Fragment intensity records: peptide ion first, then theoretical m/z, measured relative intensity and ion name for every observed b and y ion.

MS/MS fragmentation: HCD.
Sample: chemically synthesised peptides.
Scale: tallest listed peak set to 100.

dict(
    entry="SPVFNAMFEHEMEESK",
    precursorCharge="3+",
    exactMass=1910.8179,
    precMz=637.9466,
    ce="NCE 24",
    m_z=[147.1128,185.0921,234.1448,284.1605,431.2289,445.1896,545.2719,580.7633,583.2451,616.3090,623.2705,645.2846,648.7654,684.2839,741.3054,752.3131,775.3262,814.8396,839.8474,864.3738,889.3720,912.9002,1018.4146,1165.4830,1296.5236],
    ab=[3.6,21.8,12.7,18.2,5.5,5.5,3.6,1.8,3.6,3.6,3.6,3.6,10.9,14.6,49.1,5.5,1.8,100.0,7.3,60.0,5.5,5.5,3.6,5.5,3.6],
    ann=["y1","b2","y2","b3","b4","y7 2+","b5","b10 2+","y9 2+","b6","y5","b11 2+","y10 2+","y11 2+","y12 2+","y6","b13 2+","y13 2+","b14 2+","y14 2+","y7","y15 2+","y8","y9","y10"]
)

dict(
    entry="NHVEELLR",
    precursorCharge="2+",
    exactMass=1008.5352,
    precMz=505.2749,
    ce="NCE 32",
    m_z=[175.1190,252.1091,288.2030,351.1775,401.2871,448.2534,480.2201,530.3297,609.2627,659.3723,722.3468,758.4407],
    ab=[19.0,85.0,3.0,18.0,9.0,46.0,3.0,14.0,3.0,73.0,3.0,100.0],
    ann=["y1","b2","y2","b3","y3","y7 2+","b4","y4","b5","y5","b6","y6"]
)

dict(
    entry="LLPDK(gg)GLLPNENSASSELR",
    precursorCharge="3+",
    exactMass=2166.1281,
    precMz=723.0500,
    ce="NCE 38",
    m_z=[175.1190,227.1754,288.2030,417.2456,504.2776,591.3097,602.2836,662.3468,681.3930,738.4145,749.3788,851.4985,863.4218,964.5826,992.4644,1106.5072,1203.5601,1316.6440,1429.7281,1486.7496],
    ab=[24.0,18.0,41.0,6.0,20.0,59.0,14.0,45.0,6.0,81.0,52.0,6.0,53.0,2.0,25.0,25.0,100.0,19.0,4.0,8.0],
    ann=["y1","b2","y2","y3","y4","y5","y11 2+","y6","b5","b6","y7","b7","y8","b8","y9","y10","y11","y12","y13","y14"]
)

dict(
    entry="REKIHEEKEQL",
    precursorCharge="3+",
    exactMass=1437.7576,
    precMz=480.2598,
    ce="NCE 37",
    m_z=[132.1019,260.1605,264.1686,286.1510,332.6981,397.2194,414.2459,456.7247,461.7407,517.2980,525.7881,527.3300,590.3094,646.3406,654.3387,664.3889,775.3832,793.4315,912.4421,922.4741],
    ab=[21.0,6.0,5.0,11.0,84.0,51.0,43.0,5.0,100.0,15.0,35.0,22.0,30.0,10.0,10.0,23.0,8.0,19.0,5.0,22.0],
    ann=["y1","y2","b4 2+","b2","b5 2+","b6 2+","b3","y7 2+","b7 2+","y4","b8 2+","b4","b9 2+","y5","b10 2+","b5","y6","b6","y7","b7"]
)

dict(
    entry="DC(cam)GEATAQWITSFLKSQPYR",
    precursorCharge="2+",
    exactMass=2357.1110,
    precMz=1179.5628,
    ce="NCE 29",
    m_z=[175.1190,276.0649,333.0863,435.2350,462.1289,533.1660,563.2936,634.2137,650.3256,778.4206,827.4410,833.3094,891.5047,913.4834,949.0020,1019.3887,1042.0339,1122.0493,1132.4728,1226.6528,1339.7368,1525.8162,1653.8748],
    ab=[14.3,21.4,14.3,50.0,14.3,14.3,21.4,21.4,57.1,28.6,14.3,28.6,28.6,21.4,21.4,28.6,14.3,42.8,21.4,100.0,57.1,50.0,28.6],
    ann=["y1","b2","b3","y3","b4","b5","y4","b6","y5","y6","y13 2+","b8","y7","y15 2+","y16 2+","b9","y18 2+","y19 2+","b10","y10","y11","y12","y13"]
)

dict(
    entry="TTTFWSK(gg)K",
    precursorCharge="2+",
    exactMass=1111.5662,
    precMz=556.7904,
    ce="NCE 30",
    m_z=[147.1128,203.1026,304.1503,331.6847,389.2507,405.2189,451.2187,455.7427,476.2827,506.2665,637.2980,662.3621,809.4304,910.4781,1011.5258],
    ab=[8.0,35.0,5.0,2.0,15.0,10.0,3.0,5.0,52.0,6.0,2.0,100.0,65.0,83.0,5.0],
    ann=["y1","b2","b3","y4 2+","y2","y5 2+","b4","y6 2+","y3","y7 2+","b5","y4","y5","y6","y7"]
)

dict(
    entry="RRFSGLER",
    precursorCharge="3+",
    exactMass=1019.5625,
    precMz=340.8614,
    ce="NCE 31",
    m_z=[157.1084,175.1190,209.1264,302.6693,304.1616,359.2114,417.2456,423.7327,432.7379,474.2671,561.2991,604.3314,708.3675,717.4155],
    ab=[30.0,100.0,8.0,45.0,86.0,28.0,43.0,25.0,60.0,92.0,58.0,7.0,23.0,4.0],
    ann=["b2 2+","y1","y3 2+","b5 2+","y2","b6 2+","y3","b7 2+","y7 2+","y4","y5","b5","y6","b6"]
)

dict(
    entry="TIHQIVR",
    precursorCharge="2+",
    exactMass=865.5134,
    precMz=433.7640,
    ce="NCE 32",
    m_z=[175.1190,215.1390,274.1874,326.6981,352.1979,383.2401,387.2714,515.3300,652.3889],
    ab=[19.0,3.0,4.0,100.0,9.0,6.0,22.0,63.0,75.0],
    ann=["y1","b2","y2","y5 2+","b3","y6 2+","y3","y4","y5"]
)

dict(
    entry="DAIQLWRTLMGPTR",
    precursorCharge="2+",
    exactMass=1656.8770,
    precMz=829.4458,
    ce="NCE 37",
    m_z=[175.1190,187.0713,300.1554,373.2194,428.2140,430.2408,466.2607,541.2980,559.3004,561.2814,615.8424,674.3654,679.8717,727.3774,736.4138,771.9323,775.4131,883.4785,931.5142,984.5261,1097.6102,1117.5935,1228.6506,1285.6721,1483.7726],
    ab=[34.0,15.0,26.0,5.0,19.0,18.0,2.0,6.0,5.0,13.0,6.0,12.0,5.0,2.0,2.0,100.0,28.0,7.0,1.0,5.0,6.0,2.0,12.0,10.0,2.0],
    ann=["y1","b2","b3","y3","b4","y4","y8 2+","b5","y9 2+","y5","y10 2+","y6","y11 2+","b6","y12 2+","y13 2+","y7","b7","y8","b8","b9","y9","b10","b11","b13"]
)

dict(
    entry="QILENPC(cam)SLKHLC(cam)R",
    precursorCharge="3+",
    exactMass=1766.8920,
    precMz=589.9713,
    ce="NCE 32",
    m_z=[175.1190,242.1499,293.1499,335.1496,448.2337,457.2555,537.2708,585.2926,585.7972,642.8186,707.3399,713.3875,763.8820,820.4240,826.4716,913.5037,1073.5343,1170.5870],
    ab=[20.0,19.0,11.0,9.0,16.0,6.0,14.0,39.0,100.0,54.0,28.0,15.0,47.0,5.0,7.0,15.0,9.0,18.0],
    ann=["y1","b2","y4 2+","y2","y3","y7 2+","y8 2+","y4","y9 2+","y10 2+","y11 2+","y5","y12 2+","y13 2+","y6","y7","y8","y9"]
)

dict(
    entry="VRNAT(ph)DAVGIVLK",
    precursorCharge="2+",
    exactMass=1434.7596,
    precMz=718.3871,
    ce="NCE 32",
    m_z=[147.1128,260.1969,359.2653,482.7160,529.3708,699.4763,737.2978,808.3349,814.5033,907.4033,964.4248,1077.5089,1176.5773,1289.6614],
    ab=[100.0,89.0,49.0,14.0,27.0,26.0,16.0,17.0,20.0,24.0,88.0,73.0,51.0,17.0],
    ann=["y1","y2","y3","b9 2+","y5","y7","b6","b7","y8","b8","b9","b10","b11","b12"]
)

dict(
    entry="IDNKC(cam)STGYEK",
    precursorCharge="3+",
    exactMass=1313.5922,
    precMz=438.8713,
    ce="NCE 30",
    m_z=[147.1128,229.1183,236.1317,276.1554,299.1476,439.2187,471.2562,486.7264,496.2402,543.7479,597.2878,601.2614,631.2868,684.3199,718.3188,844.3505,972.4455],
    ab=[34.0,21.0,4.0,29.0,6.0,23.0,9.0,13.0,100.0,17.0,51.0,15.0,20.0,52.0,6.0,58.0,4.0],
    ann=["y1","b2","b4 2+","y2","y5 2+","y3","b4","y8 2+","y4","y9 2+","y5","y10 2+","b5","y6","b6","y7","y8"]
)

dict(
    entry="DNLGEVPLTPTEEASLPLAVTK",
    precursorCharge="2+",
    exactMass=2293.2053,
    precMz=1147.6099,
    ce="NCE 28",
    m_z=[147.1128,230.0771,248.1605,343.1612,347.2289,400.1827,418.2660,529.2253,628.2937,628.4028,678.3745,725.3464,728.8983,741.4869,828.5189,833.9667,838.4305,883.5009,899.5560,939.4782,1028.5986,1157.6412,1258.6890,1355.7417,1456.7893,1666.9261,1765.9946],
    ab=[2.0,32.0,9.0,25.0,7.0,14.0,6.0,63.0,38.0,64.0,9.0,2.0,8.0,7.0,9.0,40.0,4.0,12.0,7.0,15.0,6.0,3.0,2.0,76.0,17.0,100.0,5.0],
    ann=["y1","b2","y2","b3","y3","b4","y4","b5","b6","y6","y13 2+","b7","y14 2+","y7","y8","y16 2+","b8","y17 2+","y9","b9","y10","y11","y12","y13","y14","y16","y17"]
)

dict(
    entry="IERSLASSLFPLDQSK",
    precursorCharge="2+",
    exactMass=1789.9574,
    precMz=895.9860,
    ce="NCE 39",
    m_z=[147.1128,234.1448,243.1339,362.2034,399.2350,422.7298,477.2303,486.2671,590.3144,599.3511,653.3561,687.3672,715.3879,757.4203,844.4523,957.5364,1104.6047,1192.6208,1201.6576,1314.7416,1429.7686,1557.8271],
    ab=[44.1,81.7,15.1,30.1,23.7,3.2,62.4,12.9,14.0,9.7,10.8,78.5,5.4,11.8,73.1,95.7,100.0,3.2,5.4,8.6,55.9,4.3],
    ann=["y1","y2","b2","y3","b3","b8 2+","y4","b4","y5","b5","y12 2+","y6","b13 2+","b7","b8","b9","b10","y11","b11","b12","b13","b14"]
)